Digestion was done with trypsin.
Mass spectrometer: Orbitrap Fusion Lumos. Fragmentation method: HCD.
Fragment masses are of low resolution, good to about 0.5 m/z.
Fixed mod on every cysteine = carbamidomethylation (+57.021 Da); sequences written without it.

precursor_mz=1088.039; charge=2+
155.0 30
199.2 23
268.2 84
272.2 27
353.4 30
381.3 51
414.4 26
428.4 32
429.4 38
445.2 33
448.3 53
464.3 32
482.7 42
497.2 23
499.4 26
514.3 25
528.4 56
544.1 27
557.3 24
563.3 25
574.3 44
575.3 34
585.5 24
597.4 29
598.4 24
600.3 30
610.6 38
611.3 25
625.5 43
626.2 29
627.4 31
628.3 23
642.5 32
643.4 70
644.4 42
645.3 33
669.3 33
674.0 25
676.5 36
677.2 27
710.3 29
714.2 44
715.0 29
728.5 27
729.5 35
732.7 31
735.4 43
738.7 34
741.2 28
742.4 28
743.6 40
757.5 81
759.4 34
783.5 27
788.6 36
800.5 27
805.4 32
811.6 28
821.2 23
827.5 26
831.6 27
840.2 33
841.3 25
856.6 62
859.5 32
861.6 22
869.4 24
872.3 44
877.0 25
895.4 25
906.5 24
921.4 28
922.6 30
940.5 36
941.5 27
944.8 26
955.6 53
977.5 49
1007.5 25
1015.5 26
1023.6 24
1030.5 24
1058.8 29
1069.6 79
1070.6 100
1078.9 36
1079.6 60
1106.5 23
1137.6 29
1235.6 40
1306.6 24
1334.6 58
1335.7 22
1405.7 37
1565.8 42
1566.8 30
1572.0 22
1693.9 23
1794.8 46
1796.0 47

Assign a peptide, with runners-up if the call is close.
PGILTQCAVEEATELDLGMK
Estimated confidence: 99%

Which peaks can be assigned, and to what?
448.3 -> y4, 563.3 -> y5, 676.5 -> y6, 805.4 -> y7, 906.5 -> y8, 977.5 -> y9, 1106.5 -> y10, 1235.6 -> y11, 1334.6 -> y12, 1405.7 -> y13, 1565.8 -> y14, 783.5 -> y14^2, 1693.9 -> y15, 1794.8 -> y16, 155.0 -> b2, 268.2 -> b3, 381.3 -> b4, 940.5 -> b9, 1069.6 -> b10, 1030.5 -> y19-H2O^2, 464.3 -> b5-H2O, 922.6 -> b9-H2O, 742.4 -> a7, 1078.9 -> parent-H2O^2, 941.5 -> b9 iso1, 1335.7 -> y12 iso1, 1566.8 -> y14 iso1, 1796.0 -> y16 iso1

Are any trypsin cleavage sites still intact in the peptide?
Count: 0.

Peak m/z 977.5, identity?
The signal at m/z 977.5 corresponds to y9, namely the last 9 residues (ATELDLGMK), charge 1+.

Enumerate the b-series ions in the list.
b2, b3, b4, b9 and b10.